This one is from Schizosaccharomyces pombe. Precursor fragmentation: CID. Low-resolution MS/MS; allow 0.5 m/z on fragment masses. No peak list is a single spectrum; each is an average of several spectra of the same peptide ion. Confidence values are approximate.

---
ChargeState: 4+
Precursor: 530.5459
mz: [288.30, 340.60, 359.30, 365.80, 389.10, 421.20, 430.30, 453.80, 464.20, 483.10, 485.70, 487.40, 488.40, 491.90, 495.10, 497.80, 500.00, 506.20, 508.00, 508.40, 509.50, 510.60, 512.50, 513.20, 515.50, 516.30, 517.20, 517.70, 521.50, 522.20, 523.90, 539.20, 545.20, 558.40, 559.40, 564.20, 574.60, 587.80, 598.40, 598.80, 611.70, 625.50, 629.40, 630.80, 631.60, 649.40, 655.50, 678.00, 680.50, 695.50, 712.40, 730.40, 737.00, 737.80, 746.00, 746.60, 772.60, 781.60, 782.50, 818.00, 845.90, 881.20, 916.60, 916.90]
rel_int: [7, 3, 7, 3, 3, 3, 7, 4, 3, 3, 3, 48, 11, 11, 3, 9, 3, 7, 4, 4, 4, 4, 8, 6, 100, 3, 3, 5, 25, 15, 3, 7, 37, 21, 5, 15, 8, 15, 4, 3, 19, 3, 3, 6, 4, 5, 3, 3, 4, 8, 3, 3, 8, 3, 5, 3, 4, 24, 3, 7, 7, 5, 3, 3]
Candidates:
1. HKGENINIIQLETAAGAAIR [99%]
Modifications: none; Intensity explained: 46%; Cleavages seen: 7 of 19; Taxon: Schizosaccharomyces pombe
Assigned peaks: 487.40 (y5), 545.20 (b15³⁺), 521.50 (b14³⁺), 781.60 (b14²⁺), 558.40 (y6), 611.70 (b18³⁺), 564.20 (b16³⁺), 587.80 (b17³⁺), 488.40 (y5 13C), 497.80 (b13³⁺), 737.00 (b13-H2O²⁺), 359.30 (y3), 288.30 (y2), 746.00 (b13²⁺), 559.40 (y6 13C), 730.40 (y8), 629.40 (y7)